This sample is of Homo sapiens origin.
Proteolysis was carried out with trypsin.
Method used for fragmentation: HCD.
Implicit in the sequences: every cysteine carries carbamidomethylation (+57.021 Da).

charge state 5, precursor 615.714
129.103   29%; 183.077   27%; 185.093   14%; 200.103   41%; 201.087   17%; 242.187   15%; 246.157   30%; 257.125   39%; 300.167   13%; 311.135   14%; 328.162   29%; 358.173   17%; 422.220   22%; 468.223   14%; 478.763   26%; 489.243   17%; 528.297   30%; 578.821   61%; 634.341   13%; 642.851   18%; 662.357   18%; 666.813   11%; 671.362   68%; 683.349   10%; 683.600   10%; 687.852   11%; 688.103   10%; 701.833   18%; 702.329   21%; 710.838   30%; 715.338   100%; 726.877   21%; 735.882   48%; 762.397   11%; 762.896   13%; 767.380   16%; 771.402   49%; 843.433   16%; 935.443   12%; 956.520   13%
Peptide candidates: {"AQGAPSPSAHMNLSALAEGQTVLKPEGGEAR": "near certain"}
Mods: none
Molecular formula: C129H212N40O45S
Calculated mass: 3073.5251 Da
Explained intensity: 87%
Cleavages seen: 15 of 30
Organism: Homo sapiens
Measured neutral mass: 3073.534 Da
Peak identities: 183.077 (b2-NH3) | 185.093 (internal PS) | 200.103 (b2) | 201.087 (internal AE) | 242.187 (internal LK) | 246.157 (y2) | 257.125 (b3) | 300.167 (a4) | 311.135 (b4-NH3) | 328.162 (b4) | 358.173 (y7^2+) | 422.220 (y8^2+) | 478.763 (y9^2+) | 489.243 (y5) | 528.297 (y10^2+) | 578.821 (y11^2+) | 634.341 (y12-NH3^2+) | 642.851 (y12^2+) | 662.357 (y13-H2O^2+) | 671.362 (y13^2+) | 701.833 (b15-H2O^2+) | 702.329 (b15-NH3^2+) | 710.838 (b15^2+) | 715.338 (y7) | 726.877 (y14-H2O^2+) | 735.882 (y14^2+) | 762.397 (y15-H2O^2+) | 762.896 (y15-NH3^2+) | 771.402 (y15^2+) | 843.433 (y8) | 956.520 (y9)